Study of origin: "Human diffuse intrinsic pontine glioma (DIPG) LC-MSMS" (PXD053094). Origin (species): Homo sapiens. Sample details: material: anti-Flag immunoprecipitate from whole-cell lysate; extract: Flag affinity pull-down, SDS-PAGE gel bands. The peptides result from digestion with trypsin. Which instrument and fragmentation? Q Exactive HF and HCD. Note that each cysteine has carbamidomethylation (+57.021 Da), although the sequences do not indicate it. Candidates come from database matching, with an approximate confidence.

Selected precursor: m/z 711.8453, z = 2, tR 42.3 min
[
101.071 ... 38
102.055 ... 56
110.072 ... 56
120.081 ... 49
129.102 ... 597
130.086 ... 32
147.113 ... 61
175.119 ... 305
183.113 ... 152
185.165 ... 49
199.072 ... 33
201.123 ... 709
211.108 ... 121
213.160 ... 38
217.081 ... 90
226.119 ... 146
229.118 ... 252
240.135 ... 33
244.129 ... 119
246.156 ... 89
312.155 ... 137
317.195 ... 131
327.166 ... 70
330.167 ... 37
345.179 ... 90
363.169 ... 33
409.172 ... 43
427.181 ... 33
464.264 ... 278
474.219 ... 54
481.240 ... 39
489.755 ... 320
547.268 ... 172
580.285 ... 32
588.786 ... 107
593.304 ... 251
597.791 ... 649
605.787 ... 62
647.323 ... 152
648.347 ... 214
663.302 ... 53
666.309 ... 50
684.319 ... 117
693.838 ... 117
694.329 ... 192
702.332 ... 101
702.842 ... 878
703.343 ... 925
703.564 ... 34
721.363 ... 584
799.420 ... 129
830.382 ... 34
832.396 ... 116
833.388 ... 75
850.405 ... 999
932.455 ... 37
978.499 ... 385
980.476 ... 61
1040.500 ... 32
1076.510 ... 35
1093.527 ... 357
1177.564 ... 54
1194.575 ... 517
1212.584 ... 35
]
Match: EVTDKEQEFAAR, probability 0.99
Modifications: none
Theoretical neutral mass: 1421.6787 Da
Mass error: -1.8 ppm
Backbone bonds with an ion: 11 of 11
Protein: Band 4.1-like protein 3 (EPB41L3, Q9Y2J2)
Organism: Homo sapiens
Assigned peaks: 101.071 -> immonium Q | 102.055 -> a(1) | 120.081 -> immonium F | 175.119 -> y(1) | 199.072 -> internal TD-18 | 201.123 -> a(2) | 211.108 -> b(2)-18 | 217.081 -> internal TD | 229.118 -> b(2) | 244.129 -> internal DK | 246.156 -> y(2) | 312.155 -> b(3)-18 | 317.195 -> y(3) | 327.166 -> internal TDK-18 | 330.167 -> b(3) | 345.179 -> internal TDK | 427.181 -> b(4)-18 | 464.264 -> y(4) | 474.219 -> internal TDKE | 481.240 -> y(8)-17^2 | 489.755 -> y(8)^2 | 547.268 -> y(9)^2 | 588.786 -> y(10)-18^2 | 593.304 -> y(5) | 597.791 -> y(10)^2 | 647.323 -> y(11)^2 | 684.319 -> b(6)-18 | 702.332 -> b(6) | 702.842 -> parent-18^2 | 703.343 -> parent-18^2+i | 721.363 -> y(6) | 830.382 -> b(7) | 832.396 -> y(7)-18 | 833.388 -> y(7)-17 | 850.405 -> y(7) | 978.499 -> y(8) | 1076.510 -> y(9)-17 | 1093.527 -> y(9) | 1194.575 -> y(10)